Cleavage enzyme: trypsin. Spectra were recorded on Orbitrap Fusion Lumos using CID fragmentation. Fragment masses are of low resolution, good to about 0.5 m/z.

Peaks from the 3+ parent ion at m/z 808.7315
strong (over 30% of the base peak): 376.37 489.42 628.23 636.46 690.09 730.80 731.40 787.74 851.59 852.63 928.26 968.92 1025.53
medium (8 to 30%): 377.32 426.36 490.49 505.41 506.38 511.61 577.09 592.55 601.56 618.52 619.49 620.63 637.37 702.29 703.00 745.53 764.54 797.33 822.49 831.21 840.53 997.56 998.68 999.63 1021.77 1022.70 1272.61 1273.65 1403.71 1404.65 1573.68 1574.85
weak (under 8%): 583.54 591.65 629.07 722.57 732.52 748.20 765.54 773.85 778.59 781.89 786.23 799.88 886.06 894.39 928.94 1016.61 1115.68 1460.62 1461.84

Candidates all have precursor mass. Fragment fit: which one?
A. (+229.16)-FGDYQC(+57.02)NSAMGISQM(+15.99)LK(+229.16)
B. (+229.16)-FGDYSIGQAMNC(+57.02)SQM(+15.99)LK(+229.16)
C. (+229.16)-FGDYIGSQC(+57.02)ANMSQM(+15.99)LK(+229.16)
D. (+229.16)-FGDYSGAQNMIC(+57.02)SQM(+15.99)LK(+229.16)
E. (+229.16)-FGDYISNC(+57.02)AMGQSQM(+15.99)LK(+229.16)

Choice A ((+229.16)-FGDYQC(+57.02)NSAMGISQM(+15.99)LK(+229.16)). b and y ions with a match: 14 for A, 11 for B, 8 for C, 11 for D and 10 for E.

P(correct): 0.99
Peak annotations: b12(2+) at 787.74, y5 at 851.59, y1 at 376.37, y2 at 489.42, y3 at 636.46, y5 iso1 at 852.63, b11(2+) at 730.80, y4 at 764.54, b8-18(2+) at 592.55, y3-17 at 619.49, b13(2+) at 831.21, y3-18 at 618.52, y7 at 1021.77, y2 iso1 at 490.49, b12 at 1573.68, b10 at 1403.71, b8(2+) at 601.56, y7(2+) at 511.61, y5(2+) at 426.36, b9 at 1272.61, y7 iso1 at 1022.70, y8(2+) at 577.09, b10(2+) at 702.29, b10 iso1 at 1404.65, b5 at 840.53, b5-18 at 822.49, y3-17 iso1 at 620.63, b12-18(2+) at 778.59, b11 at 1460.62, y4 iso1 at 765.54, b14-18(2+) at 886.06